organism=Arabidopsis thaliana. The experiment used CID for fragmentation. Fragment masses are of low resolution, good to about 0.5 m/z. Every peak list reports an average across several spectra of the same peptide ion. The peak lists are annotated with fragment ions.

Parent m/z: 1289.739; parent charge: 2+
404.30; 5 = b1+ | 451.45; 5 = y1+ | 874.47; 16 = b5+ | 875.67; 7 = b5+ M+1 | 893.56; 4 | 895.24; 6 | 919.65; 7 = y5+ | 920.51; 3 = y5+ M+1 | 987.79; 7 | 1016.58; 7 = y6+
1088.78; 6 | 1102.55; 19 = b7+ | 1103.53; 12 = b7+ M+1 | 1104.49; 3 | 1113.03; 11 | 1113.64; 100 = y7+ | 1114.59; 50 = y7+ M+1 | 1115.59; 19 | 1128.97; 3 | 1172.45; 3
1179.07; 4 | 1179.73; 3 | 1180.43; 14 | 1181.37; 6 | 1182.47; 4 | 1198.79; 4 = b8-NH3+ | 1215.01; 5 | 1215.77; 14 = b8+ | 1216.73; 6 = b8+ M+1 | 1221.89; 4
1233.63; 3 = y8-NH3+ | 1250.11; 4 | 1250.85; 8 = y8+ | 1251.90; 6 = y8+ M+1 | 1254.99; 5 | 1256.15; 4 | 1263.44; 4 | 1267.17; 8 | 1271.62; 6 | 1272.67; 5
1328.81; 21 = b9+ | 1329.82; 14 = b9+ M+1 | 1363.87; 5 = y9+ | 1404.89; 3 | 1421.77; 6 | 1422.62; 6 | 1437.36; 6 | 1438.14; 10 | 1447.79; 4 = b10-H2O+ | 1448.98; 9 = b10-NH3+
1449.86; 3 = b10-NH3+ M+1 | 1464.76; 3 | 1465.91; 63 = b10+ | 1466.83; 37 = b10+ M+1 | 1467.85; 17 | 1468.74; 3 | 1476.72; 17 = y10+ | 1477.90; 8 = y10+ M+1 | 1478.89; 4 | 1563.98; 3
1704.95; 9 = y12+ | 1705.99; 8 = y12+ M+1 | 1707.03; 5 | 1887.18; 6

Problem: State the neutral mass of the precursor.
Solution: In daltons, 2577.463, from (m/z − 1.00728) × 2.

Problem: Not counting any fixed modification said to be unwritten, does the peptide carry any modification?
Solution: Modified: yes (an iTRAQ 8-plex tag on the N-terminus and an iTRAQ 8-plex tag on K17).

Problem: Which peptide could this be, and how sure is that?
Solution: [iTRAQ8plex]-VLQNDIDLLHPPPELEK[iTRAQ8plex] (very high)

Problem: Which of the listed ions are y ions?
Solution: y1, y5, y6, y7, y8, y9, y10 and y12.

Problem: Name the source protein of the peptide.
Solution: Small ribosomal subunit protein eS27w (RPS27D, Q8L953), residues 2 to 18.